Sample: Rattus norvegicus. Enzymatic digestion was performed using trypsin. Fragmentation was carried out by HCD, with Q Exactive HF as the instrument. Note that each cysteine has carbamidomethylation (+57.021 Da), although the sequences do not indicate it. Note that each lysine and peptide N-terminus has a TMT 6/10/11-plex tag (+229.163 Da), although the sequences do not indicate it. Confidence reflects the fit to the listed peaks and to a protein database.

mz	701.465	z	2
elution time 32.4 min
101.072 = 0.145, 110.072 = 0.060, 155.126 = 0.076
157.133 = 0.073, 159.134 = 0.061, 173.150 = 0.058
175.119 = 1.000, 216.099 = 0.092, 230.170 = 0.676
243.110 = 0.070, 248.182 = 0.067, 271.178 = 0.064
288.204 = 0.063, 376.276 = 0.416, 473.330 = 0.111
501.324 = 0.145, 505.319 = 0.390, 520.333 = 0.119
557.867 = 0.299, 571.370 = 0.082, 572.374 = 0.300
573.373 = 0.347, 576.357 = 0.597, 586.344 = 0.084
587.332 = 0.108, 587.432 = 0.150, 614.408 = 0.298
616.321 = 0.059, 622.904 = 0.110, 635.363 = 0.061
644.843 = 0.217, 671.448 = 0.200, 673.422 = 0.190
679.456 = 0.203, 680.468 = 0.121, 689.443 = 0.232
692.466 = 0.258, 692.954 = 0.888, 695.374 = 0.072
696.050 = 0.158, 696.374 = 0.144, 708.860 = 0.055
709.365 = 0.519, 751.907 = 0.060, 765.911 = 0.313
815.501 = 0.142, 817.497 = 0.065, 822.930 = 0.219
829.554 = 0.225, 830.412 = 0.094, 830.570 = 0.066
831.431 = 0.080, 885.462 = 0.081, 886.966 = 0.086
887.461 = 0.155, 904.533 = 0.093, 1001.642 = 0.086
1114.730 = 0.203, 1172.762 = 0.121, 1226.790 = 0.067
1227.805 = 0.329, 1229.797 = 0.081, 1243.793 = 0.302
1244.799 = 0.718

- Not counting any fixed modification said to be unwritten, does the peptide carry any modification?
  No.

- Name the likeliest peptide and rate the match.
  KLEATLIR
Reliability: fairly high

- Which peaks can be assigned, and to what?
  175.119 -> y1 | 692.954 -> p-17^2 | 230.170 -> cleaved tag | 573.373 -> y5 | 1227.805 -> b7 | 557.867 -> b6^2 | 614.408 -> b7^2 | 692.466 -> p-18^2 | 829.554 -> b3 | 1114.730 -> b6 | 587.432 -> b1 | 501.324 -> b5^2 | 815.501 -> y7 | 1001.642 -> b5 | 271.178 -> y2-17 | 288.204 -> y2
Probable co-eluting peptide: QLDDKDDEINQQSQLAEK/4 at m/z 701.88, with 376.276 -> y1 | 505.319 -> y2 | 576.357 -> y3 | 586.344 -> b3 | 689.443 -> y4 | 817.497 -> y5 | 904.533 -> y6